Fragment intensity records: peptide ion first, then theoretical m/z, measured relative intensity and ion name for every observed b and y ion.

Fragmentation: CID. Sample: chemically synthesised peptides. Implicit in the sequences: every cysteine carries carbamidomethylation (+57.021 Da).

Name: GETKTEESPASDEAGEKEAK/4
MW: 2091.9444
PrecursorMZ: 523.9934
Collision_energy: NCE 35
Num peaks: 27
187.07 1 b2
218.15 4 y2
366.70 5 y7++
378.85 3 y11+++
411.20 100 y12+++
431.22 4 y8++
440.21 14 y13+++
475.29 2 y4
483.22 2 y14+++
488.73 2 y9++
517.26 3 b5
532.25 7 y10++
559.92 2 y16+++
567.77 10 y11++
602.62 3 y17+++
604.33 2 y5
616.29 42 y12++
616.77 39 b12++
636.30 28 y18+++
649.62 2 b19+++
659.81 7 y13++
661.35 3 y6
679.31 1 y19+++
724.33 2 y14++
775.35 2 b7
861.43 1 y8
862.38 5 b8

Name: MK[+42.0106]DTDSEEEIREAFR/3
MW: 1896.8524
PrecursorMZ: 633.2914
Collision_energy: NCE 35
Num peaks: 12
302.15 8 b2
393.22 1 y3
396.23 3 y6++
417.18 4 b3
460.75 1 y7++
525.27 3 y8++
589.79 9 y9++
690.82 4 y11++
741.35 19 y12++
791.45 2 y6
798.86 100 y13++
883.91 21 y14++

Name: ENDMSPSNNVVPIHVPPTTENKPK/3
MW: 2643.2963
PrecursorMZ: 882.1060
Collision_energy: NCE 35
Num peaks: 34
359.12 2 b3
486.30 1 y4
490.16 2 b4
506.28 19 y9++
555.81 2 y10++
577.19 5 b5
615.35 2 y5
624.34 4 y11++
674.24 1 b6
680.88 2 y12++
716.39 2 y6
729.41 60 y13++
761.28 1 b7
767.85 2 b14++
778.94 23 y14++
817.44 7 y7
828.48 6 y15++
865.91 2 b16++
914.49 3 y8
942.52 4 y17++
964.96 3 b18++
986.04 4 y18++
989.36 2 b9
1011.55 20 y9
1034.56 100 y19++
1078.08 39 y20++
1088.43 3 b10
1110.62 3 y10
1143.60 12 y21++
1187.50 7 b11
1201.08 10 b22++
1249.60 2 b23++
1457.81 2 y13
1633.76 2 b15

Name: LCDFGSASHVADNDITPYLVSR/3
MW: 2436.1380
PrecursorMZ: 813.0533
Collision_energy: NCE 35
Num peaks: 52
262.15 4 y2
274.12 5 b2
361.22 5 y3
367.71 7 y6++
389.15 7 b3
418.24 7 y7++
474.30 6 y4
488.20 1 b9++
536.22 4 b4
537.74 3 b10++
573.26 2 b11++
593.24 2 b5
630.77 8 b12++
637.37 6 y5
646.83 1 y11++
680.27 4 b6
682.35 5 y12++
687.79 5 b13++
731.88 5 y13++
734.42 100 y6
745.30 60 b14++
751.31 5 b7
800.41 4 y14++
801.85 26 b15++
835.47 96 y7
838.34 7 b8
843.93 27 y15++
852.37 28 b16++
879.44 7 y16++
900.90 1 b17++
922.96 8 y17++
948.55 19 y8
951.47 23 y18++
975.40 3 b9
982.43 4 b18++
1025.01 17 y19++
1038.97 3 b19++
1063.58 8 y9
1074.47 10 b10
1082.52 59 y20++
1088.50 9 b20++
1132.02 1 b21++
1145.50 6 b11
1162.53 4 y21++
1177.62 5 y10
1260.53 3 b12
1292.65 4 y11
1363.69 3 y12
1489.60 2 b14
1602.69 2 b15
1686.84 1 y15
1703.73 2 b16

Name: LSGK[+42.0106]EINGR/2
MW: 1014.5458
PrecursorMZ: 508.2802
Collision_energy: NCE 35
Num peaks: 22
175.12 5 y1
201.12 18 b2
230.14 1 y4++
232.14 17 y2
258.14 3 b3
335.69 2 b6++
346.18 56 y3
379.71 8 y6++
392.71 5 b7++
408.22 64 y7++
421.22 3 b8++
428.25 36 b4
451.74 48 y8++
459.27 52 y4
557.29 20 b5
588.31 100 y5
670.38 18 b6
758.42 15 y6
784.42 11 b7
815.44 69 y7
841.44 3 b8
902.47 22 y8

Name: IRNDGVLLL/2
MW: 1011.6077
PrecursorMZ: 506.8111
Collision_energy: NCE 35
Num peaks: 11
245.19 28 y2
270.19 1 b2
358.27 11 y3
384.72 17 b7++
441.26 100 b8++
450.27 7 y8++
457.34 1 y4
499.26 3 b4
655.35 20 b6
768.44 70 b7
881.52 14 b8

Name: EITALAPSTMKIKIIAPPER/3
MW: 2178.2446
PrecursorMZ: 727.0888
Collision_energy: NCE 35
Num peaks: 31
243.13 1 b2
398.24 2 y7++
401.21 2 y3
415.22 4 b4
462.29 2 y8++
498.27 16 y4
528.30 5 b5
569.30 10 y5
582.88 4 y10++
599.34 6 b6
628.85 2 b12++
648.40 2 y11++
682.39 11 y6
692.90 3 b13++
696.39 2 b7
698.92 3 y12++
742.44 3 y13++
749.44 4 b14++
790.96 100 y14++
795.47 11 y7
805.98 3 b15++
826.48 78 y15++
841.50 4 b16++
883.02 43 y16++
884.47 8 b9
918.54 22 y17++
923.57 2 y8
969.07 51 y18++
1003.07 3 b19++
1036.65 1 y9
1256.69 2 b12

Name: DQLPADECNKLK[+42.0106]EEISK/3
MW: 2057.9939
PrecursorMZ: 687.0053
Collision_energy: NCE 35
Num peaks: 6
244.09 9 b2
357.18 7 b3
710.36 1 y11++
803.39 1 y13++
851.92 100 y14++
908.46 28 y15++

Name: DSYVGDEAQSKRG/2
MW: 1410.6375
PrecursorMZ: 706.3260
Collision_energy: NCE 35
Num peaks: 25
232.14 2 y2
360.24 3 y3
366.13 13 b3
388.21 3 y7++
445.72 1 y8++
447.27 11 y4
465.20 8 b4
474.23 17 y9++
522.22 4 b5
523.76 39 y10++
575.33 11 y5
590.76 2 b11++
605.30 25 y11++
637.25 7 b6
646.36 22 y6
648.81 94 y12++
668.81 15 b12++
766.29 3 b7
775.41 48 y7
837.33 3 b8
890.43 13 y8
947.45 100 y9
1046.52 20 y10
1052.42 1 b10
1209.59 1 y11